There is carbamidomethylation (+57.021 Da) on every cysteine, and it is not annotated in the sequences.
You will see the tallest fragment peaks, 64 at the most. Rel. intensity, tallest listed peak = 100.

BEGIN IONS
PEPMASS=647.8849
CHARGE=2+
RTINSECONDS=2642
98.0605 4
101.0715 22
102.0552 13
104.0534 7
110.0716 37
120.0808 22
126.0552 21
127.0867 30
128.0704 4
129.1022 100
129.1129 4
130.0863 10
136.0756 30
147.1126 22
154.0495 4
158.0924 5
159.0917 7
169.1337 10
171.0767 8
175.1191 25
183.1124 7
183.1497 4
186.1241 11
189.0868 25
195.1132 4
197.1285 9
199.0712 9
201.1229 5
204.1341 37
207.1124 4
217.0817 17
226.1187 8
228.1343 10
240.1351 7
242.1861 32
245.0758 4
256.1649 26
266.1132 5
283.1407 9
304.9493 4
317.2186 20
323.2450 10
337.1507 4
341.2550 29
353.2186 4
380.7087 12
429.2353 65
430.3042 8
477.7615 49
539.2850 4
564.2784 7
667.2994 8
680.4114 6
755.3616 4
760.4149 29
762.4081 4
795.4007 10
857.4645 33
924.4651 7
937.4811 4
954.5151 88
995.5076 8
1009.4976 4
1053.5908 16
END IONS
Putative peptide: LKVPPPVNQFR (99%)
Calculated monoisotopic mass: 1293.7557 Da
Precursor mass error: -0.4 ppm
Cleavages seen: 5 of 10
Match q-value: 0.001
Source protein: 60S ribosomal protein L7a (DPMN_156138, A0A9D4J7A4)
Position in protein: 74-84
Protein's organism: Dreissena polymorpha
Fragment annotation:
954.5151: y8
429.2353: y7++
477.7615: y8++
857.4645: y7
242.1861: b2
341.2550: b3
760.4149: y6
175.1191: y1
101.0715: Q immonium
120.0808: F immonium
1053.5908: y9
380.7087: y6++
169.1337: internal VP-CO
323.2450: b3-H2O
197.1285: internal VP
158.0924: y1-NH3
195.1132: internal PP
129.1129: R immonium
937.4811: y8-NH3

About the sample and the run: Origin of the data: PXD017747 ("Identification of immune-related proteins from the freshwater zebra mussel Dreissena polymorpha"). Organism of origin: Dreissena polymorpha. Digestion of the proteins employed trypsin. Mass spectrometer used: Q Exactive HF.